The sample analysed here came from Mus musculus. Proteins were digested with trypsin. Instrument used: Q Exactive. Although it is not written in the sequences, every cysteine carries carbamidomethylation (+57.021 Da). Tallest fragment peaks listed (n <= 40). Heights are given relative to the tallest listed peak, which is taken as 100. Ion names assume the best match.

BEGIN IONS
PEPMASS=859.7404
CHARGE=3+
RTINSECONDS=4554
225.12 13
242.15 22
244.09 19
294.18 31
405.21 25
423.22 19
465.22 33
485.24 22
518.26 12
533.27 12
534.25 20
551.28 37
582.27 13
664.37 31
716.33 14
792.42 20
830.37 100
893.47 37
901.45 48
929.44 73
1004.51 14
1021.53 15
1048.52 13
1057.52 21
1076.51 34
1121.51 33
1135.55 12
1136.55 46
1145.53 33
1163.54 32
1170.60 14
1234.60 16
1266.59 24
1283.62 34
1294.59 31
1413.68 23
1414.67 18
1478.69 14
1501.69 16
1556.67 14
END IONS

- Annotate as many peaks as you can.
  {"294.18": "y2", "423.22": "y3", "551.28": "y4", "664.37": "y5", "792.42": "y6", "893.47": "y7", "1021.53": "y8", "1136.55": "y9", "1283.62": "y10", "1414.67": "y11", "1501.69": "y12", "485.24": "b5", "716.33": "b8", "830.37": "b9", "929.44": "b10", "465.22": "b10^2", "1076.51": "b11", "1163.54": "b12", "582.27": "b12^2", "1294.59": "b13", "1556.67": "b15", "405.21": "y3-H2O", "533.27": "y4-H2O", "534.25": "y4-NH3", "1004.51": "y8-NH3", "1266.59": "y10-NH3", "1145.53": "b12-H2O", "901.45": "a10", "1048.52": "a11", "1135.55": "a12", "242.15": "internal QI", "244.09": "internal DQ", "518.26": "internal IQEF"}

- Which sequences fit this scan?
  RAGAEGSSNVFSMFDQTQIQEFK
Estimated confidence: 99%

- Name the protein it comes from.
  Myosin regulatory light chain 11 (Myl11, P97457), residues 9 to 31.

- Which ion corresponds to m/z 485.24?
  m/z: 485.24 | Ion: b5 | Description: the first 5 residues (RAGAE), charge 1+